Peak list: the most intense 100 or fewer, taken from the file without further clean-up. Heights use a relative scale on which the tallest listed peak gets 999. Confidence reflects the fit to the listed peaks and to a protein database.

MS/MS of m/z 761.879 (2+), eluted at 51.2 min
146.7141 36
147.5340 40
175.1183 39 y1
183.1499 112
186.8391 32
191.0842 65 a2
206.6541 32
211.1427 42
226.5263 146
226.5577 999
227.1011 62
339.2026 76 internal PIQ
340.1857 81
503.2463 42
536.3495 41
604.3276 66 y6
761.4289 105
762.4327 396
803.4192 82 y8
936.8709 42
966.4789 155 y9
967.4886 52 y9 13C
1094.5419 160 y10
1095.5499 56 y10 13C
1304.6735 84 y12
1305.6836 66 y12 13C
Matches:
1. M(+15.99)APIQYAQGVAMAR (confidence 90%)
Formula: C65H107N19O19S2
Calculated mass: 1521.7432 Da
Share of listed intensity explained: 29%
Bonds covered: 6 of 13
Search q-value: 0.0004
Measured neutral mass: 1521.743 Da
Stretches of unproven order: M1-A2, P3-I4, A7-Q8, G9-A13

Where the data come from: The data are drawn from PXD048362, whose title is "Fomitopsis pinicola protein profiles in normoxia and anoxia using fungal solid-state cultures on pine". The material is from Fomitopsis pinicola. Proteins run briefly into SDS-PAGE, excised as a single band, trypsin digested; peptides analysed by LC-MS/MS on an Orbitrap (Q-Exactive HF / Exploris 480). Proteins were digested with trypsin. The mass spectrometer was Orbitrap Exploris 480.